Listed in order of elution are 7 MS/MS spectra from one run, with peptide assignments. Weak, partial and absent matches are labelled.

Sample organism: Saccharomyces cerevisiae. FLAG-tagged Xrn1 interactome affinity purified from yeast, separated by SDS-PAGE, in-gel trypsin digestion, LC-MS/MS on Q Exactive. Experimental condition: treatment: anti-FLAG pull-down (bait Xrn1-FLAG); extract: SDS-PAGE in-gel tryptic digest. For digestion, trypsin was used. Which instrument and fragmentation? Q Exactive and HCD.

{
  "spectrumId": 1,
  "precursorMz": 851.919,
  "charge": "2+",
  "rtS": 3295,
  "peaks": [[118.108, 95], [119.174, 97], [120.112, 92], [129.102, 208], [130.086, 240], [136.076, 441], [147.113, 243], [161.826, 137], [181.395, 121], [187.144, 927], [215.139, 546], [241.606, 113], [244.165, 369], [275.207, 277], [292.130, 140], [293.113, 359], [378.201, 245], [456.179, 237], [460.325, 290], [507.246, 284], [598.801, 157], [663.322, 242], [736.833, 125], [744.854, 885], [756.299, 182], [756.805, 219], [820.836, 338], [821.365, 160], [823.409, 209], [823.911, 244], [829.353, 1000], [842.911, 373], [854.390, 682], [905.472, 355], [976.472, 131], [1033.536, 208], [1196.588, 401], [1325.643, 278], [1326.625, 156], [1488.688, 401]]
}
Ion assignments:
- 147.113: y1
- 275.207: y2
- 460.325: y3
- 905.472: y7
- 1033.536: y8
- 1196.588: y9
- 598.801: y9^2
- 1325.643: y10
- 663.322: y10^2
- 1488.688: y11
- 744.854: y11^2
- 215.139: b2
- 378.201: b3
- 507.246: b4
- 129.102: y1-H2O
- 130.086: y1-NH3
- 187.144: a2
- 842.911: precursor-H2O^2
- 292.130: internal-YQ
- 293.113: internal-YE
- 456.179: internal-YEY
- 136.076: Imm-Y
Match: TIYEYQESNDK[+57.0215]KK
Posterior probability: 0.70

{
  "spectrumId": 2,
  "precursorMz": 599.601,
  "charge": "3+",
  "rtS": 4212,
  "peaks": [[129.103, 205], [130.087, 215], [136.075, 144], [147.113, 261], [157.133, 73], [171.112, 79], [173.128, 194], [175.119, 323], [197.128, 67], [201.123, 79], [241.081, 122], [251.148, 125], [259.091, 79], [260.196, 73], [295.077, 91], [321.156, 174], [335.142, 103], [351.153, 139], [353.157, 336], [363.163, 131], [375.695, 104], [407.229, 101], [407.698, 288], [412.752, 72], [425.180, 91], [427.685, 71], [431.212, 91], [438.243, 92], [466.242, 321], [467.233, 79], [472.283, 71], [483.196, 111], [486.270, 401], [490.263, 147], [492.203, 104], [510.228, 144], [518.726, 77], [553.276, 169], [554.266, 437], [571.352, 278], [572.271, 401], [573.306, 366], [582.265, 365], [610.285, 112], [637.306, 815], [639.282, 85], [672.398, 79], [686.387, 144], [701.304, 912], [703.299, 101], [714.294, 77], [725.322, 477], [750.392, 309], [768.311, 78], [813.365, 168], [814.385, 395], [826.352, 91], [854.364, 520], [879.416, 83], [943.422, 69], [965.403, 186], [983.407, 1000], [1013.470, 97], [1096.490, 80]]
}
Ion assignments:
- 147.113: y1
- 260.196: y2
- 407.229: y3
- 701.304: y5
- 351.153: y5^2
- 814.385: y6
- 407.698: y6^2
- 943.422: y7
- 353.157: b3
- 466.242: b4
- 553.276: b5
- 725.322: b7
- 363.163: b7^2
- 854.364: b8
- 427.685: b8^2
- 983.407: b9
- 492.203: b9^2
- 1096.490: b10
- 129.103: y1-H2O
- 130.087: y1-NH3
- 637.306: y5-CH4SO
- 750.392: y6-CH4SO
- 375.695: y6-CH4SO^2
- 335.142: b3-H2O
- 965.403: b9-H2O
- 483.196: b9-H2O^2
- 438.243: a4
- 173.128: internal-LS-CO
- 201.123: internal-LS
- 241.081: internal-EE-H2O
- 251.148: internal-HL
- 259.091: internal-EE
- 295.077: internal-MM[+31.9898]
Match: SQHLSGDEEIMM[+31.9898]M[+15.9949]LK
Posterior probability: 0.40
Alternative assignments: SQHLSGDEEIM[+31.9898]MM[+15.9949]LK 0.40; SQHLSGDEEIM[+31.9898]M[+15.9949]MLK 0.15
These differ only in where the modification sits.
From protein: m7GpppN-mRNA hydrolase (DCP2, P53550); Residues: 754-768

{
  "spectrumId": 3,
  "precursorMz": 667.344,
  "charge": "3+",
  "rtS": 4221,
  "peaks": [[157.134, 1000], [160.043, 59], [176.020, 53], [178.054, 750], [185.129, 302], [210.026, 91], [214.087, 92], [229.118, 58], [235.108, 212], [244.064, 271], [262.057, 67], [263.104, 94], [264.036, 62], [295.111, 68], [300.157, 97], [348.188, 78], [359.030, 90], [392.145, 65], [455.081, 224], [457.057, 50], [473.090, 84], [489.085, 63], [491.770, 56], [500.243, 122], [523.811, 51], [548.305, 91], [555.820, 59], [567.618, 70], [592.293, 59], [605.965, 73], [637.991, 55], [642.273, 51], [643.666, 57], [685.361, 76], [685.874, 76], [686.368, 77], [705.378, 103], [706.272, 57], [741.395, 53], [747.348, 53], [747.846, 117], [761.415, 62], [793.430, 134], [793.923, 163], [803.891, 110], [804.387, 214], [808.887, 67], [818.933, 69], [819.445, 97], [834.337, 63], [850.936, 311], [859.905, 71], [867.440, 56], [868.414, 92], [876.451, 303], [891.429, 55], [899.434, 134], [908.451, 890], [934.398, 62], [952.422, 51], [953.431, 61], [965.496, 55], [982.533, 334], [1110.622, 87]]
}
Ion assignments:
- 348.188: y3
- 548.305: y5
- 685.361: y6
- 982.533: y9
- 491.770: y9^2
- 1110.622: y10
- 555.820: y10^2
- 685.874: y12^2
- 793.430: y14^2
- 850.936: y15^2
- 908.451: y16^2
- 605.965: y16^3
- 643.666: y17^3
- 185.129: b2
- 300.157: b3
- 965.496: y9-NH3
- 741.395: y13-NH3^2
- 818.933: y15-CH4SO^2
- 876.451: y16-CH4SO^2
- 157.134: a2
- 229.118: internal-LD
Match: ALDN[+0.9840]SQM[+15.9949]IKPSLHSLSNK
Posterior probability: 0.75
Alternative assignments: ALDNSQ[+0.9840]M[+15.9949]IKPSLHSLSNK 0.20
These differ only in where the modification sits.
From protein: RNA polymerase-associated protein RTF1 (RTF1, P53064); Residues: 344-361

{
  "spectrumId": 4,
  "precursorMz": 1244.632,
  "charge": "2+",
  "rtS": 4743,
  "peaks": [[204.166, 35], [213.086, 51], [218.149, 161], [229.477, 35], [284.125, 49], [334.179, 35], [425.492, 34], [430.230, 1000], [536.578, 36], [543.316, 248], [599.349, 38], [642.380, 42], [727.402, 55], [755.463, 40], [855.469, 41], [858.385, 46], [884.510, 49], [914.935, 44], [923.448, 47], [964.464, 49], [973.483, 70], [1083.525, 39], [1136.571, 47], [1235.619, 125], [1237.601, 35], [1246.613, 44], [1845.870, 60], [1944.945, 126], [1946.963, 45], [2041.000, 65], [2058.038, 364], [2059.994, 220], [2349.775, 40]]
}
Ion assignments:
- 218.149: y2
- 430.230: y4
- 543.316: y5
- 642.380: y6
- 755.463: y7
- 884.510: y8
- 599.349: b5
- 727.402: b6
- 855.469: b7
- 1246.613: b10
- 1845.870: b15
- 923.448: b15^2
- 1944.945: b16
- 2058.038: b17
- 858.385: b14-NH3^2
- 914.935: b15-NH3^2
- 964.464: b16-NH3^2
- 2041.000: b17-NH3
- 1235.619: precursor-NH3^2
- 213.086: internal-PD
- 284.125: internal-PDA
Match: KQTQLQQNNYQNDELVIPDAK selected as M+1
Posterior probability: 0.99
From protein: Enhancer of mRNA-decapping protein 3 (EDC3, P39998); Residues: 141-161

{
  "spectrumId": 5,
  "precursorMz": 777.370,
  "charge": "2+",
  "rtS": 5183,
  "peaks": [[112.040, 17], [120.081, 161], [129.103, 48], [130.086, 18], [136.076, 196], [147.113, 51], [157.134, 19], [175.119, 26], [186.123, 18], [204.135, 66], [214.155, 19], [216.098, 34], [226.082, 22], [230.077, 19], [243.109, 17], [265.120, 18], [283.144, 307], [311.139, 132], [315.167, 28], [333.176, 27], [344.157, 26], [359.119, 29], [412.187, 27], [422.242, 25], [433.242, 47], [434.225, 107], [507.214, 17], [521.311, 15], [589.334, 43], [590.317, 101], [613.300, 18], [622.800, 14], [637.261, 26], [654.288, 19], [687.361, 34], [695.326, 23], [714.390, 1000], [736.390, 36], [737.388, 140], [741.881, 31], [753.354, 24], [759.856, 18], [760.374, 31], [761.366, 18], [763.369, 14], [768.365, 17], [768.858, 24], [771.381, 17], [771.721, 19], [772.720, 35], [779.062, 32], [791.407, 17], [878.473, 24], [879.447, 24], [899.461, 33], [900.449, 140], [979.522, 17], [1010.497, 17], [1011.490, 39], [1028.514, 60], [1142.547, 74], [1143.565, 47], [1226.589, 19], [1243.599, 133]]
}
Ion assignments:
- 147.113: y1
- 204.135: y2
- 333.176: y3
- 434.225: y4
- 590.317: y6
- 737.388: y7
- 900.449: y8
- 1028.514: y9
- 1142.547: y10
- 1243.599: y11
- 311.139: b2
- 412.187: b3
- 654.288: b5
- 129.103: y1-H2O
- 130.086: y1-NH3
- 186.123: y2-H2O
- 315.167: y3-H2O
- 1010.497: y9-H2O
- 1011.490: y9-NH3
- 613.300: y11-H2O^2
- 695.326: y12-NH3^2
- 637.261: b5-NH3
- 283.144: a2
- 768.365: precursor-H2O^2
- 768.858: precursor-NH3^2
- 216.098: internal-TN
- 243.109: internal-NQ
- 265.120: internal-YT
- 344.157: internal-TNQ
- 120.081: Imm-F
- 136.076: Imm-Y
Match: FYTNQYFGVTQ[+0.9840]GK
Posterior probability: 0.99
From protein: RNA polymerase-associated protein RTF1 (RTF1, P53064); Residues: 306-318

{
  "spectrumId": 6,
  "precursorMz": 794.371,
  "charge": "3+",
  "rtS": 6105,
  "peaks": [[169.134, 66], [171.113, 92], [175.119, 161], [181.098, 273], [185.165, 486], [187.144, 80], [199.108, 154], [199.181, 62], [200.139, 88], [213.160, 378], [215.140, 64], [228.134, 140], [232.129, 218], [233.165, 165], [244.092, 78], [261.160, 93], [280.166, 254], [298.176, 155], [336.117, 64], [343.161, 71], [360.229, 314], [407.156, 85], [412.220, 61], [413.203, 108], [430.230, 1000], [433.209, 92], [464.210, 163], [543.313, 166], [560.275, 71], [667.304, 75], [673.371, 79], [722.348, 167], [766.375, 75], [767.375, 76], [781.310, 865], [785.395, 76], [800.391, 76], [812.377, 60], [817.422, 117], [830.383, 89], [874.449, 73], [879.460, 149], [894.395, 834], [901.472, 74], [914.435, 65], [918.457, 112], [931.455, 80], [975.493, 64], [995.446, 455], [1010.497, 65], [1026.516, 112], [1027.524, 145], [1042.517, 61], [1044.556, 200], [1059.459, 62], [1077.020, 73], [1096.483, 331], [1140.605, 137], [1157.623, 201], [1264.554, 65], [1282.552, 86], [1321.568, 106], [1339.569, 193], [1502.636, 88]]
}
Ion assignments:
- 175.119: y1
- 464.210: y4
- 781.310: y7
- 894.395: y8
- 995.446: y9
- 1096.483: y10
- 1282.552: y12
- 1339.569: y13
- 1502.636: y14
- 213.160: b2
- 360.229: b3
- 879.460: b8
- 1042.517: b9
- 1264.554: y12-H2O
- 1321.568: y13-H2O
- 185.165: a2
- 171.113: internal-LG
- 187.144: internal-TI-CO
- 215.140: internal-TI
- 233.165: internal-IF-CO
- 244.092: internal-GGE
- 261.160: internal-IF
- 336.117: internal-GDY
- 407.156: internal-GDYA
- 413.203: internal-TTID[-18.0106]
- 433.209: internal-FLGD
Match: VIFLGDYAYGGETTID[-18.0106]GYSSDR
Posterior probability: 0.85
From protein: 5'-3' exoribonuclease 1 (XRN1, P22147); Residues: 929-950

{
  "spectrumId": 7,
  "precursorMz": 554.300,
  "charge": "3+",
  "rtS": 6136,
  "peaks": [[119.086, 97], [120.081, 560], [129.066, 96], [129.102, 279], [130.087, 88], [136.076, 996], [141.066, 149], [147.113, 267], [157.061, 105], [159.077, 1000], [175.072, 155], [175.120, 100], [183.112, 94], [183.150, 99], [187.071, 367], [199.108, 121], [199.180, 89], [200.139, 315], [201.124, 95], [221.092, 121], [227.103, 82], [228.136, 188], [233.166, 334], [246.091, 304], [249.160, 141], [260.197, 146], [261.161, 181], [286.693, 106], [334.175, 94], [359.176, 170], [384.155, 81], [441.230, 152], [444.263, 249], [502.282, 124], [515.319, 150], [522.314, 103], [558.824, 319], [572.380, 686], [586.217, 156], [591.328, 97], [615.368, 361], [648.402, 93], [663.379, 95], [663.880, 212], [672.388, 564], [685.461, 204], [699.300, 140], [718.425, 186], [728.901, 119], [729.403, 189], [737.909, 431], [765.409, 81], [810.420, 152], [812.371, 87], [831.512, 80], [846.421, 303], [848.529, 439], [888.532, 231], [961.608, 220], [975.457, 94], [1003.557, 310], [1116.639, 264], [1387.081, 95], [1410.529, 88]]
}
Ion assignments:
- 147.113: y1
- 260.197: y2
- 718.425: y5
- 831.512: y6
- 888.532: y7
- 1003.557: y8
- 502.282: y8^2
- 1116.639: y9
- 558.824: y9^2
- 615.368: y10^2
- 672.388: y11^2
- 737.909: y12^2
- 187.071: b2
- 129.102: y1-H2O
- 130.087: y1-NH3
- 444.263: y3-H2O
- 663.379: y11-H2O^2
- 663.880: y11-NH3^2
- 728.901: y12-H2O^2
- 159.077: a2
- 359.176: internal-MNL
- 729.403: y12-H2O^2+i
Match: DAMNLLDGIKQW[+15.9949]LK
Posterior probability: 0.40